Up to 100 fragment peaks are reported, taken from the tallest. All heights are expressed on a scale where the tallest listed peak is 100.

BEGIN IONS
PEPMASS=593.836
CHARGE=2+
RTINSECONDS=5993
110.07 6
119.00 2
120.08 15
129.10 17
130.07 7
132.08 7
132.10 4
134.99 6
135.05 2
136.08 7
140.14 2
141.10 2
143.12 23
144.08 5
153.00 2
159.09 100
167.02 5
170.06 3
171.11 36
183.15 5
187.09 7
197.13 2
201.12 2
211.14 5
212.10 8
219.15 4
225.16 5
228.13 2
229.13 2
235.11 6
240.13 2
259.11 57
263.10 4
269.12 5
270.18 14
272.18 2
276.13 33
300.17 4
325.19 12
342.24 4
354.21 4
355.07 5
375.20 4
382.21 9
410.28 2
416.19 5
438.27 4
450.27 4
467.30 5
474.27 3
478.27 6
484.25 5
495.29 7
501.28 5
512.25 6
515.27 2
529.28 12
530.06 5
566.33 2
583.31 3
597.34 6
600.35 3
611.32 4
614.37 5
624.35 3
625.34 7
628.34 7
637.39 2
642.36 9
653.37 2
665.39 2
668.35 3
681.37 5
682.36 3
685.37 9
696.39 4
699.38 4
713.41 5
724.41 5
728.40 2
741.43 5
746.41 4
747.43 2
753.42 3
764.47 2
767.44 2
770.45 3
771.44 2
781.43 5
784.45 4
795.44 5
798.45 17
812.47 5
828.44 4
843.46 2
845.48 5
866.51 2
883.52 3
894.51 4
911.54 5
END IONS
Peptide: AVVFGPNLLWA 99%
Molecular formula: C59H87N13O13
Calculated monoisotopic mass: 1185.6546 Da
Share of listed intensity explained: 43%
Bonds covered: 6 of 10
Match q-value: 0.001
Organism: Homo sapiens
Ion assignments:
159.09 → imm(W)
171.11 → b2+
276.13 → y2+
143.12 → a2+
798.45 → b8+
120.08 → imm(F)
270.18 → b3+
325.19 → int PNL
382.21 → int GPNL
685.37 → b7+
911.54 → b9+
269.12 → int GPN
781.43 → b8-NH3+
416.19 → int FGPN
438.27 → int PNLL
894.51 → b9-NH3+
624.35 → int PNLLW
474.27 → b5+

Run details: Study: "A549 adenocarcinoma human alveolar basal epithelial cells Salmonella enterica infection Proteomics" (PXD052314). The study covers Escherichia coli and Homo sapiens. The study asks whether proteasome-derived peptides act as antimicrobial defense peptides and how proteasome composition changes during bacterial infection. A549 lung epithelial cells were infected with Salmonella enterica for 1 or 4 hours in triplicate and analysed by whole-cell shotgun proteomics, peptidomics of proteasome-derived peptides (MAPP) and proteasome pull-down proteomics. Recorded for this sample: strain: A549; material: cells. Was there a digestion step? No, the peptides were measured without protease treatment. MS instrument: Orbitrap Exploris 480 | fragmentation: HCD.